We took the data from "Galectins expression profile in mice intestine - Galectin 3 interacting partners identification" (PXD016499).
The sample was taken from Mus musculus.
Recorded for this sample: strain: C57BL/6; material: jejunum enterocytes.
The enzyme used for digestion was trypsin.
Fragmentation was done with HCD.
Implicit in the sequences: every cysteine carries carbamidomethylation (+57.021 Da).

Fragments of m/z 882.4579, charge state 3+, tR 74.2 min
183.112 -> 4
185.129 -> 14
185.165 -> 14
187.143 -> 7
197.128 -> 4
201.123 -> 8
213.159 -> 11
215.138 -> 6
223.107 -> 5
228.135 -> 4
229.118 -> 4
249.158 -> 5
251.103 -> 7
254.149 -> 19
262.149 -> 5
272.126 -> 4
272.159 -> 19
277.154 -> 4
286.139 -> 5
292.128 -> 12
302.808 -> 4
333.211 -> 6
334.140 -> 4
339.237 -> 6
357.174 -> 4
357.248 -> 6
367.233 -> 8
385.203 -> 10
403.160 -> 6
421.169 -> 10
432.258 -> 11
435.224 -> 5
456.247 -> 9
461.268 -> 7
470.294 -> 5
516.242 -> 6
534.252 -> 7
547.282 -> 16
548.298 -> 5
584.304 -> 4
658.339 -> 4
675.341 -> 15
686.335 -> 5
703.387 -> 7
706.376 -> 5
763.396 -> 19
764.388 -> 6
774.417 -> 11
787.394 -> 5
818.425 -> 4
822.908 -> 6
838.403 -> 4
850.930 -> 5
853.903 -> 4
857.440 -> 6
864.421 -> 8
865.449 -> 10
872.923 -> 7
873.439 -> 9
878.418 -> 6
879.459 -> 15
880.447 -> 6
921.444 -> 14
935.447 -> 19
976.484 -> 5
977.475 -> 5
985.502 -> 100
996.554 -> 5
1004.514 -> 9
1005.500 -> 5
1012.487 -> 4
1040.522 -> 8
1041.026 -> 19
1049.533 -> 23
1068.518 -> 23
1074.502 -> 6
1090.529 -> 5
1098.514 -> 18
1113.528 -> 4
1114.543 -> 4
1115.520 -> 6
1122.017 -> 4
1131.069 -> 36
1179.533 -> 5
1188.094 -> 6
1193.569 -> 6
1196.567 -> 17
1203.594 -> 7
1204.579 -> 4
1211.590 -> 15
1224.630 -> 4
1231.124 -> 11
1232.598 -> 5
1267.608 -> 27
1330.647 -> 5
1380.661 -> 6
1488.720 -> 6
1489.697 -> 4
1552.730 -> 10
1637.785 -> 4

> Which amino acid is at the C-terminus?
Lysine, i.e. K.

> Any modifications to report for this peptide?
No, nothing to report.

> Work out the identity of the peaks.
985.502: y18 2+; 1131.069: y20 2+; 1049.533: y19 2+; 1041.026: y19-NH3 2+; 254.149: b3-H2O; 272.159: b3; 879.459: y16 2+; 185.129: b2; 1231.124: y22 2+; 1040.522: y19-H2O 2+; 367.233: b4-H2O; 461.268: y5; 703.387: y7; 333.211: y3; 822.908: y15 2+; 1330.647: y12; 435.224: ASLY internal; 548.298: b5; 787.394: y14 2+; 976.484: y18-H2O 2+; 357.174: QDI internal; 818.425: y8; 658.339: b12 2+

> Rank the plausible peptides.
LASLYQPDLASRPWTQDIEGASVK [99%]

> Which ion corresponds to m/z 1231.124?
m/z: 1231.124 | Ion: y22 2+ | Description: the last 22 residues (SLYQPDLASRPWTQDIEGASVK), charge 2+